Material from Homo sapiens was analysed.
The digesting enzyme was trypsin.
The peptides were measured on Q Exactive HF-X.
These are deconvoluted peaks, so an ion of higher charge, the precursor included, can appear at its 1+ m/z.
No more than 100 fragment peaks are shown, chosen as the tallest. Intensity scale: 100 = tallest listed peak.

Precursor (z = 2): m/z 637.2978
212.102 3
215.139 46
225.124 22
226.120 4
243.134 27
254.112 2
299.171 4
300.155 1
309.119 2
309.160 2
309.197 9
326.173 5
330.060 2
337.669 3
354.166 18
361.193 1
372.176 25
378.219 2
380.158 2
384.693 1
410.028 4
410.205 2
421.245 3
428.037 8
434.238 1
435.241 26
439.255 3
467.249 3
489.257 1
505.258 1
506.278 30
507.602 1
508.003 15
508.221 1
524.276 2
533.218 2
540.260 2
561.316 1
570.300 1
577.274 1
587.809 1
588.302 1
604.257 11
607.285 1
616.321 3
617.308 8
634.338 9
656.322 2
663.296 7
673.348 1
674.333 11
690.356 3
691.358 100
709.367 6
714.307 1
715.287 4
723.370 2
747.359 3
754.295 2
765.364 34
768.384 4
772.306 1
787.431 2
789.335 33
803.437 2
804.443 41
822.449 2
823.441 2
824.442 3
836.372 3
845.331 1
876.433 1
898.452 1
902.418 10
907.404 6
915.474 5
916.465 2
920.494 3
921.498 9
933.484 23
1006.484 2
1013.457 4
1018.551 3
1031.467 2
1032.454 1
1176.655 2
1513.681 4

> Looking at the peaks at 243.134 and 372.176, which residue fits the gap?
Between the peaks lies a gap of 129.042, matching glutamate (E), for which the residue mass is 129.043.

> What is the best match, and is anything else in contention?
ELEIGQAGS(+79.97)QR(+6.02) 0.99

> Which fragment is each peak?
309.197: y2+, 533.218: y4+, 604.257: y5+, 789.335: y7+, 902.418: y8+, 1031.467: y9+, 243.134: b2+, 372.176: b3+, 378.219: y3-H3PO4+, 435.241: y4-H3PO4+, 506.278: y5-H3PO4+, 634.338: y6-H3PO4+, 714.307: y6-H2O+, 715.287: y6-NH3+, 691.358: y7-H3PO4+, 772.306: y7-NH3+, 804.443: y8-H3PO4+, 933.484: y9-H3PO4+, 1013.457: y9-H2O+, 225.124: b2-H2O+, 354.166: b3-H2O+, 467.249: b4-H2O+, 524.276: b5-H2O+, 723.370: b7-H2O+, 215.139: a2+, 299.171: int(IGQ), 300.155: int(EIG)

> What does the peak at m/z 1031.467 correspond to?
At m/z 1031.467: y9+, corresponding to the last 9 residues (EIGQAGSQR), charge 1+.

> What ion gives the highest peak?
For m/z 691.358, the assignment is y7-H3PO4+: the last 7 residues (GQAGSQR), charge 1+ after loss of phosphoric acid.

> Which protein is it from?
Condensin complex subunit 1 (NCAPD2, Q15021), residues 1302 to 1312.

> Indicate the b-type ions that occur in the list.
b2 and b3.